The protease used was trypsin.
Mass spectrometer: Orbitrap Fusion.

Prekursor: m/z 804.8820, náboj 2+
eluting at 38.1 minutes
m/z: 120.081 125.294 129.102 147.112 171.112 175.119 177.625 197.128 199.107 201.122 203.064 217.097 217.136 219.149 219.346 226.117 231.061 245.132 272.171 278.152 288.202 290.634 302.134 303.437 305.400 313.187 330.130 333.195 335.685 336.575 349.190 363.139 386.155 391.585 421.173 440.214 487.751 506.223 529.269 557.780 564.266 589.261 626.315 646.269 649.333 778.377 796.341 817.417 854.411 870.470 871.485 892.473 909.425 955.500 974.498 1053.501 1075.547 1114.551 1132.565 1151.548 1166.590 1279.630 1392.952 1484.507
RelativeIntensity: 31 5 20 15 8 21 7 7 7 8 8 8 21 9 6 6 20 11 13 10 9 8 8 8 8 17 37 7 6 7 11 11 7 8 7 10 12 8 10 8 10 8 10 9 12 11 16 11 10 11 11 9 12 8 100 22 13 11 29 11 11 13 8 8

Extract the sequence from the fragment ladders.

The precursor appears at m/z 804.8820 with charge 2+; its neutral mass is 1607.749 Da.

The y ladder begins at 19.018 (water plus a proton) and is read from the C-terminus:
y1 147.112: +128.094 = K
y2 278.152: +131.040 = M
y3 349.190: +71.038 = A
y? 649.333: +300.143 = a gap, left open
y? 778.377: +129.044 = E
y? 974.498: +196.121 = a mass that would fit P + V
y? 1075.547: +101.049 = T
y? 1132.565: +57.018 = G
y? 1279.630: +147.065 = F
Subtracting the last y ion from MH+: 329.13 = a gap, left open

The b ions, taken from the N-terminus, build up from a proton (1.007):
b2 231.061: +230.054 = maybe D + D
b3 330.130: +99.069 = V

From these steps alone: [230.054]VFGT[196.121]E[300.143]AMK.

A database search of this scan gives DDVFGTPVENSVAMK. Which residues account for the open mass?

DD weighs 230.054, for the gap of 230.054.
PV weighs 196.121, for the gap of 196.121.
NSV weighs 300.143, for the gap of 300.143.
Whole peptide: calculated 1607.750 Da, measured 1607.749.

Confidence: firm
Assigned peaks: y9 = 974.50, b3 = 330.13, immonium F = 120.08, y11 = 1132.57, b2 = 231.06, y1-H2O = 129.10, y1 = 147.11, y10 = 1075.55, y12 = 1279.63, y6 = 649.33, y9++ = 487.75, y3 = 349.19, y11-H2O = 1114.55, y7 = 778.38, y10-H2O++ = 529.27, internal PVENSV = 626.32, internal PVEN = 440.21, y2 = 278.15, a3 = 302.13, y11-H2O++ = 557.78, internal VA = 171.11, a2 = 203.06, internal PV = 197.13, internal TP = 199.11